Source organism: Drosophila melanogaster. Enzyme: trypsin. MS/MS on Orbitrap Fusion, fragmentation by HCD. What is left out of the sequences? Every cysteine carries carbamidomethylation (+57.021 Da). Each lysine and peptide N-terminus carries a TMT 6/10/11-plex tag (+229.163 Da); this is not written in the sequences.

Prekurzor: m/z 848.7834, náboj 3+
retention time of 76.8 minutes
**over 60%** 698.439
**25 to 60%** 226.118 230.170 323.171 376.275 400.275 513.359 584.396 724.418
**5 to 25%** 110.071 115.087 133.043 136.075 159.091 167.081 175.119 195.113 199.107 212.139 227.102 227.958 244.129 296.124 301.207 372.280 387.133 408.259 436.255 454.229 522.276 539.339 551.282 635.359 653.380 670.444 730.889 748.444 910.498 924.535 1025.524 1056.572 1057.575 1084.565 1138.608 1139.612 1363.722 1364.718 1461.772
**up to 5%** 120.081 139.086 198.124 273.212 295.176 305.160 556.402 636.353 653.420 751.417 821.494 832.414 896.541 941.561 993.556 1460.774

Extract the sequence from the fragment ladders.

Precursor: m/z 848.7834; charge: 3+; neutral mass: 2543.328 Da.

Beginning at water plus a proton (19.018), read the y ions from the C-terminus:
y1 376.275: +357.257 = K(+229.16)
y2 539.339: +163.064 = Y
y3 653.380: +114.041 = N
y4 724.418: +71.038 = A
y5 910.498: +186.080 = W
y6 1025.524: +115.026 = D
y7 1138.608: +113.084 = L/I
y9 1363.722: +225.114 = a mass that would fit P + Q
y10 1460.774: +97.052 = P
Going from the last y ion to the whole peptide (MH+): 1083.56 = a gap, not read here

b ions read from the N-terminal end; the starting point is a proton (1.007):
b1 301.207: +300.200 = A with the terminal +229.16
b2 400.275: +99.068 = V
b3 513.359: +113.084 = L/I
b4 584.396: +71.037 = A
b5 698.439: +114.043 = N
b7 924.535: +226.096 = a mass that would fit E + P
b8 1084.565: +160.030 = C(+57.02)

Sequence with mass gaps: AVLAN<226.096>CP<225.114>LDWANYK. Read L as L or I.

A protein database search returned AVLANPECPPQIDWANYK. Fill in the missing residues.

226.096 = PE (calculated 226.095)
225.114 = PQ (calculated 225.111)
Total: 2543.325 Da calculated, 2543.328 Da from the precursor.

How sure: almost certain
Fragment annotation: [(376.275, "y1 +K"), (539.339, "y2 +Y"), (653.380, "y3 +N"), (724.418, "y4 +A"), (910.498, "y5 +W"), (1025.524, "y6 +D"), (1138.608, "y7 +I"), (1363.722, "y9 +PQ"), (1460.774, "y10 +P"), (730.889, "y10++"), (301.207, "b1 +A"), (400.275, "b2 +V"), (513.359, "b3 +L"), (584.396, "b4 +A"), (698.439, "b5 +N"), (924.535, "b7 +PE"), (1084.565, "b8 +C"), (636.353, "y3-NH3"), (273.212, "a1"), (372.280, "a2"), (556.402, "a4"), (670.444, "a5"), (896.541, "a7"), (1056.572, "a8"), (195.113, "int(PP)"), (198.124, "int(PQ-CO)"), (199.107, "int(PE-CO)"), (226.118, "int(PQ)"), (227.102, "int(PE)"), (323.171, "int(PPQ)"), (387.133, "int(PEC)"), (436.255, "int(PPQI)"), (454.229, "int(PQID)"), (551.282, "int(PPQID)"), (133.043, "Imm-C(cam)"), (136.075, "Imm-Y"), (159.091, "Imm-W"), (230.170, "cleaved tag"), (1057.575, "a8 iso1"), (1139.612, "y7 iso1"), (1364.718, "y9 iso1"), (1461.772, "y10 iso1")]